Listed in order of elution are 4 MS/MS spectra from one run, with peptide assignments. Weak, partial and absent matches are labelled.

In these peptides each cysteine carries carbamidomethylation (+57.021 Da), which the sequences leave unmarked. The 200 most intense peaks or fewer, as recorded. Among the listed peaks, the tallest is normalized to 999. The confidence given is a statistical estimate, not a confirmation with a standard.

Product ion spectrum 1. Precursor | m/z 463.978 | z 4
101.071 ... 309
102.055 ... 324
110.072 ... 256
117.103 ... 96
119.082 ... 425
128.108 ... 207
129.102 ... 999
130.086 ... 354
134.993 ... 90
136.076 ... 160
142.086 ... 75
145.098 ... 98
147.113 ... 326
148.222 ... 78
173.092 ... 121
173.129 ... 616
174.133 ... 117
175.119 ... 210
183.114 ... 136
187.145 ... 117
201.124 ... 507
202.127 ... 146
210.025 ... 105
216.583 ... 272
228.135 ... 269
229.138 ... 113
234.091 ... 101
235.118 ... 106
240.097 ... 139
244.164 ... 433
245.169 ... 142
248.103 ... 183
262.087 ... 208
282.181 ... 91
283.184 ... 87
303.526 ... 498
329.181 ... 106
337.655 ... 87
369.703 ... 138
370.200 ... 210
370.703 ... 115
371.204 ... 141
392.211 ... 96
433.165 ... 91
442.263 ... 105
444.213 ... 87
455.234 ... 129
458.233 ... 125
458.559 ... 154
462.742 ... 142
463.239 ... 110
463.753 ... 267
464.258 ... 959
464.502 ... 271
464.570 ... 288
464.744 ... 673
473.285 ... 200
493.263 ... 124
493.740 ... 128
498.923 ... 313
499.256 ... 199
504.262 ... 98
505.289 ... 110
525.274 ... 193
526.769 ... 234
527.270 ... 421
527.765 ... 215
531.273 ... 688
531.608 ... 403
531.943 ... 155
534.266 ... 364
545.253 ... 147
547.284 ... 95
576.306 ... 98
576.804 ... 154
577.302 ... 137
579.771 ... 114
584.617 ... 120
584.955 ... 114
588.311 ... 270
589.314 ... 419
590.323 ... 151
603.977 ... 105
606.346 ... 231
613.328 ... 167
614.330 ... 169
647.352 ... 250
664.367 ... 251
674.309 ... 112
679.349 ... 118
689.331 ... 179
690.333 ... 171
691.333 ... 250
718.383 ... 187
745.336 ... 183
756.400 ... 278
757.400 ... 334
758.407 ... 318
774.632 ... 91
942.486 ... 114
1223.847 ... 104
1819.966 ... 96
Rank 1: TCPHDKEEHLTLSGTK
Reliability: 98%
Fragment assignments: 102.055 = immonium E, 110.072 = immonium H, 129.102 = y1-H2O, 130.086 = y1-NH3, 147.113 = y1, 234.091 = a2, 262.087 = b2, 329.181 = y9+++, 392.211 = y4, 493.263 = y9++, 498.923 = y13+++, 499.256 = y13+++ isotope, 531.273 = y14+++, 531.608 = y14+++ isotope, 531.943 = y14+++ 2nd isotope, 584.617 = y15+++, 584.955 = y15+++ isotope, 589.314 = y6-NH3, 606.346 = y6, 613.328 = y11-NH3++, 679.349 = y12++

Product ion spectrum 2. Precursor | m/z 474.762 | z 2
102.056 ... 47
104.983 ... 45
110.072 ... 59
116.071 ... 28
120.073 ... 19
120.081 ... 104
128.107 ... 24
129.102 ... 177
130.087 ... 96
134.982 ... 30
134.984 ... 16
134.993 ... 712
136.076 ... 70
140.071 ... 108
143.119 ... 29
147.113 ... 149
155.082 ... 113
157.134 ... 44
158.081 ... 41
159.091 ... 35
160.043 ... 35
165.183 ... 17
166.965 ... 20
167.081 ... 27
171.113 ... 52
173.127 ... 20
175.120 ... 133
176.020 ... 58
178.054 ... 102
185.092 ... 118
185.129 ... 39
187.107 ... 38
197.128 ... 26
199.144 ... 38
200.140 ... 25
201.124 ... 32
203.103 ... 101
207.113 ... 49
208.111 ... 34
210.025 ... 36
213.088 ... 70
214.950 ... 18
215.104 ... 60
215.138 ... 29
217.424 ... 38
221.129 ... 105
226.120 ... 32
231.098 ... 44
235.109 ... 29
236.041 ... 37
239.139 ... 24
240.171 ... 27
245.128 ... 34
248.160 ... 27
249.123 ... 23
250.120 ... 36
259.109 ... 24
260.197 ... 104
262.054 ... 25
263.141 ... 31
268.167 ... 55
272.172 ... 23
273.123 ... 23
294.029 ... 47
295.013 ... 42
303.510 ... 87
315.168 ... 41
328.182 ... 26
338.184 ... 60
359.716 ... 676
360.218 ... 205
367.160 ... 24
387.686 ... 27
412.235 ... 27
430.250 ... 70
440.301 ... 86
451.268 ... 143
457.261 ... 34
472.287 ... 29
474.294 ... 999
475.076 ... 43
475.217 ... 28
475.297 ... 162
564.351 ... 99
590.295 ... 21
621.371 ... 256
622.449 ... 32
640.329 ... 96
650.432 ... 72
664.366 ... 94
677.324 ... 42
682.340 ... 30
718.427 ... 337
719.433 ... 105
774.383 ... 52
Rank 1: ETPGLLYR
Reliability: 95%
Fragment assignments: 102.056 = a1, 136.076 = immonium Y, 175.120 = y1, 203.103 = a2, 213.088 = b2-H2O, 231.098 = b2, 268.167 = PGL internal, 338.184 = y2, 359.716 = y6++, 360.218 = y6++ isotope, 367.160 = b4-H2O, 451.268 = y3, 564.351 = y4, 621.371 = y5, 718.427 = y6, 719.433 = y6 isotope

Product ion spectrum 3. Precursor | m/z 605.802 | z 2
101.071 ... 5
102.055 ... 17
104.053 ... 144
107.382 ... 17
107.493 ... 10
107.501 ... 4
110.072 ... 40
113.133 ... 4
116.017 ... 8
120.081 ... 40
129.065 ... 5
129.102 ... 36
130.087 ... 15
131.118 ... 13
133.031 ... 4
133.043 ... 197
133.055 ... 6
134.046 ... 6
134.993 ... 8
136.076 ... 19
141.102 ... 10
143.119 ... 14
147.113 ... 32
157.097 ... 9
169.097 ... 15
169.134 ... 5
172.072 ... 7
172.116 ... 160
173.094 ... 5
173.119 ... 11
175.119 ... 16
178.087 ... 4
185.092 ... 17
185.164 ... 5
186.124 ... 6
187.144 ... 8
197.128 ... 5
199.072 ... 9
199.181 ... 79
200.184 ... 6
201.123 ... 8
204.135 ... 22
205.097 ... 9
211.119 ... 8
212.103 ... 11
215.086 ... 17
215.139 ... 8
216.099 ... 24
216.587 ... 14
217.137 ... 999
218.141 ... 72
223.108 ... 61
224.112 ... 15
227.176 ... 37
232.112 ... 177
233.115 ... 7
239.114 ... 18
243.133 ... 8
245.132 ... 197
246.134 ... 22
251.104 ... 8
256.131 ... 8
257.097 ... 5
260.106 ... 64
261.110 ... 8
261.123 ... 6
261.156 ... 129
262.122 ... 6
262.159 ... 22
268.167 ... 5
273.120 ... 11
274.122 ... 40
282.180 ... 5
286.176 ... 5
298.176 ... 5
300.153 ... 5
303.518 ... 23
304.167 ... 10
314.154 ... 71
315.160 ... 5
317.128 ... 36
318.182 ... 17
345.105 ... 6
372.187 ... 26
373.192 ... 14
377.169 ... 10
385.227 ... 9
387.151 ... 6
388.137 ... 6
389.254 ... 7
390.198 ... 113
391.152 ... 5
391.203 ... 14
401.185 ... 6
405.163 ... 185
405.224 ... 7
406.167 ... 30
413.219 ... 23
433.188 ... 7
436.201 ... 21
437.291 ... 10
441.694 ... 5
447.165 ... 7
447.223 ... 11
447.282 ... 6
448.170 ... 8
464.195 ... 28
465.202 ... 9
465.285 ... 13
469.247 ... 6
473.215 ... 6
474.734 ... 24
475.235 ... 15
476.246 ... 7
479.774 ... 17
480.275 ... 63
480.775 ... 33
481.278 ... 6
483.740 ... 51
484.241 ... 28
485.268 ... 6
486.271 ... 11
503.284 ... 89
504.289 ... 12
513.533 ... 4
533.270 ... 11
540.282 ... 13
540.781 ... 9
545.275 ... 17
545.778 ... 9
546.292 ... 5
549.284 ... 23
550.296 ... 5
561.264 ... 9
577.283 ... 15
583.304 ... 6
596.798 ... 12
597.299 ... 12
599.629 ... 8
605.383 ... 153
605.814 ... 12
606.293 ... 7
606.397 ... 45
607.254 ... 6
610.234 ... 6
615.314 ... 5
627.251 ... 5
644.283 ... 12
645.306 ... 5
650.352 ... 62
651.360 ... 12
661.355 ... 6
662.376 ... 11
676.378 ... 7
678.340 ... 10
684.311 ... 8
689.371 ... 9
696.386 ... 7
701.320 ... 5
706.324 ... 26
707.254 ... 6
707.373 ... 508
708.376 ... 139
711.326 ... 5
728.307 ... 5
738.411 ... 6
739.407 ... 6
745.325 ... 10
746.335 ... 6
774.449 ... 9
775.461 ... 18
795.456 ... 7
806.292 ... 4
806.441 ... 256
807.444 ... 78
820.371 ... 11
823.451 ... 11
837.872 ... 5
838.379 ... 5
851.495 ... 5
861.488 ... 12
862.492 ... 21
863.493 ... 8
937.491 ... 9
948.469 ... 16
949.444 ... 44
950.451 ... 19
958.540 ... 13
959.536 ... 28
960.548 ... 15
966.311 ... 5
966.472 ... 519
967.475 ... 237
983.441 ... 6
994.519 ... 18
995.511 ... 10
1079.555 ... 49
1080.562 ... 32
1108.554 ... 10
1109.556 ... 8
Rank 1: no peptide assigned

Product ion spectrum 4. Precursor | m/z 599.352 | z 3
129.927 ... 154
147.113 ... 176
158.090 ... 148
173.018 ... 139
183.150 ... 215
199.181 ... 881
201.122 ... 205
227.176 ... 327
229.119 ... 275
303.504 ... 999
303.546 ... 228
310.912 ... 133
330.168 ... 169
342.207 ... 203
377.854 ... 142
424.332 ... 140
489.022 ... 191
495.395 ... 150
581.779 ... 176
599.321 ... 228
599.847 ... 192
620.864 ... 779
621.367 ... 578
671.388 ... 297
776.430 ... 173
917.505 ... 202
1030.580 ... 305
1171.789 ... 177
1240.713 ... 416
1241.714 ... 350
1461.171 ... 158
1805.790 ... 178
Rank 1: LLDLTPILDELGIKDK
Reliability: 90%
Fragment assignments: 147.113 = y1, 199.181 = a2, 201.122 = LD-CO internal, 227.176 = b2, 229.119 = LD internal, 330.168 = DLT internal, 342.207 = b3, 620.864 = y11++, 621.367 = y11++ isotope, 671.388 = y12++, 776.430 = y14-H2O++, 917.505 = y8, 1030.580 = y9, 1240.713 = y11, 1241.714 = y11 isotope

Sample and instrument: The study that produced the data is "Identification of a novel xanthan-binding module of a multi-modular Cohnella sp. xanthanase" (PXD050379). The origin of the sample is Cohnella sp. The sample: strain: 56 VKM B-36720; genome: JAZDQE000000000; material: culture supernatant (secretome); extract: in-gel tryptic digest. Proteins were subjected to digestion with trypsin. Acquisition: HCD on Q Exactive HF.